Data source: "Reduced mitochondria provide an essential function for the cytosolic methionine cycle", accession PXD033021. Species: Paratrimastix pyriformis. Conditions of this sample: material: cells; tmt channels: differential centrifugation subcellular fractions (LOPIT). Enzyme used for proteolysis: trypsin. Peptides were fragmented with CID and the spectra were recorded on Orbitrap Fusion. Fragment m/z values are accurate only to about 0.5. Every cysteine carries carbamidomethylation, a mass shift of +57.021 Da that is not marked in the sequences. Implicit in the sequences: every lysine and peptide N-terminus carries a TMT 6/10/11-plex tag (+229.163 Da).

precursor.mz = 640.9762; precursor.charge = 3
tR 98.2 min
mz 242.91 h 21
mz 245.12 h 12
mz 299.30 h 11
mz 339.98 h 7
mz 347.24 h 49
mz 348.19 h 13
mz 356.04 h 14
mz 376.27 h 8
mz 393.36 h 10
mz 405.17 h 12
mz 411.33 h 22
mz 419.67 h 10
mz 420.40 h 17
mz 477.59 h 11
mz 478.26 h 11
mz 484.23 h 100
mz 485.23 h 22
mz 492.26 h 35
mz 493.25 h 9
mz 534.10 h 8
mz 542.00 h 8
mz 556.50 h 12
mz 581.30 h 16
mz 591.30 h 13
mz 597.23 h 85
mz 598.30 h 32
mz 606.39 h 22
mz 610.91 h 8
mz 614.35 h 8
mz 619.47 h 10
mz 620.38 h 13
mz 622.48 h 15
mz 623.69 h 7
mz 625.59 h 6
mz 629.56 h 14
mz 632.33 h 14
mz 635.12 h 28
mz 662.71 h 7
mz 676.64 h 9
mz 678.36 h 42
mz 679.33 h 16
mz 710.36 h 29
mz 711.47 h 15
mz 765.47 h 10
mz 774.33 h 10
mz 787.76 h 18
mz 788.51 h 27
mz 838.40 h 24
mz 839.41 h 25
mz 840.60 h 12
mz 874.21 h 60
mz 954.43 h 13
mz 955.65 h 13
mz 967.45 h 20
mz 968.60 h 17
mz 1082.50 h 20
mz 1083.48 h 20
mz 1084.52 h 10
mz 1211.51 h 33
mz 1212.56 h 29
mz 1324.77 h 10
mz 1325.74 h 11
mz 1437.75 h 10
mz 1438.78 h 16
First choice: YVWCEDEILHGDR
How sure: secure, 99%
PTMs: only the fixed ones
Formula: C82[13C]4H126N21[15N]O26S
Calculated monoisotopic mass: 1919.9039 Da
Precursor error: +1.5 ppm
Backbone bonds with an ion: 11 of 12
Protein match: Calponin-homology (CH) domain-containing protein (PAPYR_3192, A0ABQ8UUY8)
Location: 803-815
Order taken from the database: G11-D12
Peak assignments:
mz 242.91 h 21 ann ?
mz 245.12 h 12 ann ?
mz 299.30 h 11 ann y5^2+
mz 339.98 h 7 ann b3^2+
mz 347.24 h 49 ann y3
mz 348.19 h 13 ann ?
mz 356.04 h 14 ann ?
mz 376.27 h 8 ann ?
mz 393.36 h 10 ann b1
mz 405.17 h 12 ann ?
mz 411.33 h 22 ann y7-H2O^2+
mz 419.67 h 10 ann ?
mz 420.40 h 17 ann y7^2+
mz 477.59 h 11 ann y8^2+ or y11^3+
mz 478.26 h 11 ann ?
mz 484.23 h 100 ann y4
mz 485.23 h 22 ann y4 isotope
mz 492.26 h 35 ann b2
mz 493.25 h 9 ann b2 isotope
mz 534.10 h 8 ann ?
mz 542.00 h 8 ann ?
mz 556.50 h 12 ann ?
mz 581.30 h 16 ann ?
mz 591.30 h 13 ann ?
mz 597.23 h 85 ann y5
mz 598.30 h 32 ann y5 isotope
mz 606.39 h 22 ann b7^2+
mz 610.91 h 8 ann ?
mz 614.35 h 8 ann ?
mz 619.47 h 10 ann ?
mz 620.38 h 13 ann ?
mz 622.48 h 15 ann y10^2+
mz 623.69 h 7 ann ?
mz 625.59 h 6 ann ?
mz 629.56 h 14 ann ?
mz 632.33 h 14 ann ?
mz 635.12 h 28 ann parent-H2O^3+
mz 662.71 h 7 ann b8^2+
mz 676.64 h 9 ann ?
mz 678.36 h 42 ann b3
mz 679.33 h 16 ann b3 isotope
mz 710.36 h 29 ann y6
mz 711.47 h 15 ann y6 isotope
mz 765.47 h 10 ann ?
mz 774.33 h 10 ann ?
mz 787.76 h 18 ann b10^2+
mz 788.51 h 27 ann ?
mz 838.40 h 24 ann b4
mz 839.41 h 25 ann y7
mz 840.60 h 12 ann y7 isotope
mz 874.21 h 60 ann b12^2+
mz 954.43 h 13 ann y8
mz 955.65 h 13 ann ?
mz 967.45 h 20 ann b5
mz 968.60 h 17 ann ?
mz 1082.50 h 20 ann b6
mz 1083.48 h 20 ann y9
mz 1084.52 h 10 ann y9 isotope
mz 1211.51 h 33 ann b7
mz 1212.56 h 29 ann b7 isotope
mz 1324.77 h 10 ann ?
mz 1325.74 h 11 ann ?
mz 1437.75 h 10 ann b9
mz 1438.78 h 16 ann ?